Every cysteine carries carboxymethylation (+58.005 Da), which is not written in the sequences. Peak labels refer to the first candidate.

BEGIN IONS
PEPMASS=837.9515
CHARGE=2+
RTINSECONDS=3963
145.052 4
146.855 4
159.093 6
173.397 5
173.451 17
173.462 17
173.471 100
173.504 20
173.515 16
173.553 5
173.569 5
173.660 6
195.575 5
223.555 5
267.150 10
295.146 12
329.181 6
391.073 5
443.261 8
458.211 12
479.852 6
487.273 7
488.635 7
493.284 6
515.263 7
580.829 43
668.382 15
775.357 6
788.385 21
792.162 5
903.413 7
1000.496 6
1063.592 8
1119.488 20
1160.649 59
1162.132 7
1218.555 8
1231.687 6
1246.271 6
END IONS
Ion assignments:
443.261: y4
668.382: y6
1063.592: y10
1160.649: y11
580.829: y11^2+
1231.687: y12
515.263: b5
329.181: y3-NH3
487.273: a5
493.284: internal-PPLGQ
159.093: imm W
Potential peptides:
- SVAWAPPLGQPQPQAK: highly likely, 90%
Molecular formula: C77H119N21O21 | Cleavages seen: 5 of 15 | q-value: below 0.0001 | Stretches of unproven order: S1-W4, P7-Q10, P11-Q12, P13-K16

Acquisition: Species of origin: Sus scrofa. Conditions of this sample: material: vocal fold; treatment: native (not decellularized). Cleavage enzyme: trypsin. Instrument used: Orbitrap Fusion.